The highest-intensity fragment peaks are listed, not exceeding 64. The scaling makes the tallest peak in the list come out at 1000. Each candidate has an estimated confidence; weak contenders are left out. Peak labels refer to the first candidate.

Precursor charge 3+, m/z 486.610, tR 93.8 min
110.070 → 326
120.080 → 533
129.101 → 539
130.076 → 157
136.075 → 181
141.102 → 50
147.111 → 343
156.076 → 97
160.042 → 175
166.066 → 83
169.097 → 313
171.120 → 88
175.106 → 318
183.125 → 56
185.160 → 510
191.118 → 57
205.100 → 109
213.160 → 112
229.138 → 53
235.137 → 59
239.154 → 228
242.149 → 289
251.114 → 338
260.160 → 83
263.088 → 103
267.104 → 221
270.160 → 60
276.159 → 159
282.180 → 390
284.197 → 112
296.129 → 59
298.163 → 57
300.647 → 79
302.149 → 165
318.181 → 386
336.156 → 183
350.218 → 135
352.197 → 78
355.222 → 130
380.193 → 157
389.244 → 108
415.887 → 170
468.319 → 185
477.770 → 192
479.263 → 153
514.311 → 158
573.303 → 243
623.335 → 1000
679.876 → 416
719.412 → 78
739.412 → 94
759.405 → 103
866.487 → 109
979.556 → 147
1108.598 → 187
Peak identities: y1 (147.111), y2 (276.159), y3 (389.244), y5 (719.412), y6 (866.487), y7 (979.556), y8 (1108.598), y9^2+ (623.335), y10^2+ (679.876), b2 (213.160), b3 (350.218), b4 (479.263), b6 (739.412), y1-H2O (129.101), y4-H2O (573.303), int(LHE) (380.193), Imm-H (110.070), Imm-F (120.080)
Rank 1: VLHELFKW(+15.99)IEK - 0.75; none of these - 0.25

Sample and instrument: The sample derives from Heligmosomoides polygyrus bakeri. Experimental condition: material: excretory-secretory products; time: L4 stage (6 days post infection). Proteolysis: trypsin. Spectra were acquired on LTQ Orbitrap Elite.